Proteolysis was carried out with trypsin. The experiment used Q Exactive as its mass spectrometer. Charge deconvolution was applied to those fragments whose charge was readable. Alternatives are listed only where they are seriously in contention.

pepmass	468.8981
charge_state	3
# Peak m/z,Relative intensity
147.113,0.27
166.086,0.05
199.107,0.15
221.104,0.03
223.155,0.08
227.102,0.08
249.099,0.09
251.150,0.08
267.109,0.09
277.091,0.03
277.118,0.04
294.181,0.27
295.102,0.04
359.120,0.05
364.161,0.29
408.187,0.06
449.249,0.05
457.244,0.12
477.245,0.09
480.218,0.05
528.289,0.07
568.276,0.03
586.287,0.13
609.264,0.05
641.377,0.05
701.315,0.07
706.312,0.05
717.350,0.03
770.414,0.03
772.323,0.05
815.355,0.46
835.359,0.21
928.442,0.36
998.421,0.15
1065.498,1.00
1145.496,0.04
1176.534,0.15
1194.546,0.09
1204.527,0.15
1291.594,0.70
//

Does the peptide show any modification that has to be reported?
No.

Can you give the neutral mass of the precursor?
Multiplying (m/z − 1.00728) by 3 gives a neutral mass of 1403.672 Da.

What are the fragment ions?
147.113,y1
294.181,y2
457.244,y3
586.287,y4
701.315,y5
815.355,y6
928.442,y7
1065.498,y8
1194.546,y9
1291.594,y10
477.245,b4
568.276,y4-H2O
1176.534,y9-H2O
449.249,a4
199.107,PE-CO internal
223.155,HI-CO internal
227.102,PE internal
249.099,EH-H2O internal
251.150,HI internal
267.109,EH internal
359.120,NDE internal
364.161,PEH internal
480.218,HIND internal
706.312,PEHIND internal

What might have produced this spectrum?
IPEHINDEYFK
Confidence: 99%

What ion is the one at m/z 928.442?
mz=928.442; ion=y7; description=the last 7 residues (INDEYFK), charge 1+

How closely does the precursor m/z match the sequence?
By calculation the m/z is 468.8980, which means an error of +0.2 ppm.

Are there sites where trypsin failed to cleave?
None present.

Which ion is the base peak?
The peak at m/z 1065.498 is the ion y8, which here means the last 8 residues (HINDEYFK), charge 1+.